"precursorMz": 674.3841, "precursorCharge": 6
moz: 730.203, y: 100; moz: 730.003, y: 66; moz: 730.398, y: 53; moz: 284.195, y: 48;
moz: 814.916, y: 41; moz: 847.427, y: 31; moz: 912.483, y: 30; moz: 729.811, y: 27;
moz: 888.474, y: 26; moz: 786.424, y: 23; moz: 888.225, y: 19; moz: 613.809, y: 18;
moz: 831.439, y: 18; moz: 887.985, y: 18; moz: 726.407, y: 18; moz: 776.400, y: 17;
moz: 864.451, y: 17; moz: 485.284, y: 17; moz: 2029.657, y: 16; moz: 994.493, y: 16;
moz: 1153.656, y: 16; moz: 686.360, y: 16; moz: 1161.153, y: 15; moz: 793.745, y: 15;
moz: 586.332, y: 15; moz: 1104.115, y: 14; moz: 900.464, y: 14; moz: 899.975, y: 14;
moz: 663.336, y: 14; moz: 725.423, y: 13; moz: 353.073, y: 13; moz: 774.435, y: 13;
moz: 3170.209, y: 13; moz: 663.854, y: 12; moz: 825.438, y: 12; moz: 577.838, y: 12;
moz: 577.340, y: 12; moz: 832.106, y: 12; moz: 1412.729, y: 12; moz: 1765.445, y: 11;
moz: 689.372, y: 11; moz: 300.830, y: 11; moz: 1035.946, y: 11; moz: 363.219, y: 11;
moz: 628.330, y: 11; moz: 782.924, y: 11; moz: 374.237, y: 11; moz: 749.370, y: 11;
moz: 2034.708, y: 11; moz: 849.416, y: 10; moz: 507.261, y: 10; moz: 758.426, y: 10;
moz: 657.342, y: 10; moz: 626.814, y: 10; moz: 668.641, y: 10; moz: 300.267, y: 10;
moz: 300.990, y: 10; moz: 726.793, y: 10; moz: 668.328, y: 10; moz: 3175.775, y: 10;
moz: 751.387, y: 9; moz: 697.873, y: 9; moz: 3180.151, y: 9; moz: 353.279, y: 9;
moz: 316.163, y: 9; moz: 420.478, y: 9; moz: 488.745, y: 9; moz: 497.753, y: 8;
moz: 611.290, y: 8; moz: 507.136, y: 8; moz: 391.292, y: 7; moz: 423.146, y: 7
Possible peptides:
- LAVLPPELAHTTELHVLDVAGNRLQSLPFALTHLNLK (confidence 0.60)
- none of these (confidence 0.40)
Identified fragments:
y3	374.237
y6	725.423
y6²⁺	363.219
y10	1153.656
y10²⁺	577.340
y20²⁺	1104.115
b3	284.195
b21³⁺	726.407
y32-H2O²⁺	1765.445
y10²⁺ isotope	577.838

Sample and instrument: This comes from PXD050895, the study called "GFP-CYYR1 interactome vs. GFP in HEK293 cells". Source organism: Homo sapiens. Sample conditions: strain: HEK293; material: cell lysate; extract: GFP-Trap affinity pull-down. Digestion enzyme: trypsin. MS2 spectra: HCD, acquired on Q Exactive HF-X.